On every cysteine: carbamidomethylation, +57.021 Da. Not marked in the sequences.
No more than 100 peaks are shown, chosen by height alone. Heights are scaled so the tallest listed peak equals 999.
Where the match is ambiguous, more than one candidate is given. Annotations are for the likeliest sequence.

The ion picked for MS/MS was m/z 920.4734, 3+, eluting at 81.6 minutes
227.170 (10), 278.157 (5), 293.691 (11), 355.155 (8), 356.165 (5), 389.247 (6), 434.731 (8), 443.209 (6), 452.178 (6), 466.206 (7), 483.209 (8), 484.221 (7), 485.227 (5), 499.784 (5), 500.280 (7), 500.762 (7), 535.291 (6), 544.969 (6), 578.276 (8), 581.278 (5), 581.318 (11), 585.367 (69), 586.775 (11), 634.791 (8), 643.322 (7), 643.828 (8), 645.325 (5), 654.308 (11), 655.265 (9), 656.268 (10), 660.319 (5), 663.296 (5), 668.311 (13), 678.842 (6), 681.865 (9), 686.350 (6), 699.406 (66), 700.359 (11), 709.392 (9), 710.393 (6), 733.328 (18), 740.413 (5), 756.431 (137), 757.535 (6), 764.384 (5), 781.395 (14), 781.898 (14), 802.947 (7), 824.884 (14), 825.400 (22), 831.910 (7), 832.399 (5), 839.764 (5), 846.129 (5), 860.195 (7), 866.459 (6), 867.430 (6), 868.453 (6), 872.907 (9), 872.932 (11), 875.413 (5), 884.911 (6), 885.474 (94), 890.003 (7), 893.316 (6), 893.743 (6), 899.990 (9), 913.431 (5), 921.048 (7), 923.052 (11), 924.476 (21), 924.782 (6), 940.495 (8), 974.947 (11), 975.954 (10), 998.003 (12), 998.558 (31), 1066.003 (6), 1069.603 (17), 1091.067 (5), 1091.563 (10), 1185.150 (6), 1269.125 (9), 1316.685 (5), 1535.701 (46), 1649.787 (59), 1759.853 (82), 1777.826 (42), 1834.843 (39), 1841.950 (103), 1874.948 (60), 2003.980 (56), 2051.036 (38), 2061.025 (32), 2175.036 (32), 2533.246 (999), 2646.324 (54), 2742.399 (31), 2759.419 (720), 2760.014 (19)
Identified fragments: y3 at 389.247, y8-17^2+ at 434.731, internal EALE at 443.209, y9^2+ at 499.784, b5 at 581.318, y5 at 585.367, b11^2+ at 643.322, b11^2+ 13C at 643.828, internal PEQQGD at 655.265, y6 at 699.406, b6 at 709.392, b6 13C at 710.393, y7 at 756.431, b13^2+ at 781.395, b13^2+ 13C at 781.898, y15^2+ at 866.459, y8-17 at 868.453, b15-17^2+ at 872.932, y8 at 885.474, y9 at 998.558, y10 at 1069.603, b16 at 1874.948, b17 at 2003.980, y18 at 2051.036, b18 at 2061.025, b19 at 2175.036, y22 at 2533.246, y23 at 2646.324, precursor at 2759.419
Likeliest peptide: ILPEQQGDFEKLYEALEGNPVTIR
Match probability: 0.90
Could also be: none in contention
Modified residues: none | Share of listed intensity explained: 73% | Bond coverage: 14 of 23 | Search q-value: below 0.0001 | Order not shown by the fragments: P3-Q5, G7-F9, E10-K11, L12-Y13, P20-V21, T22-R24

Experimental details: Digestion: trypsin.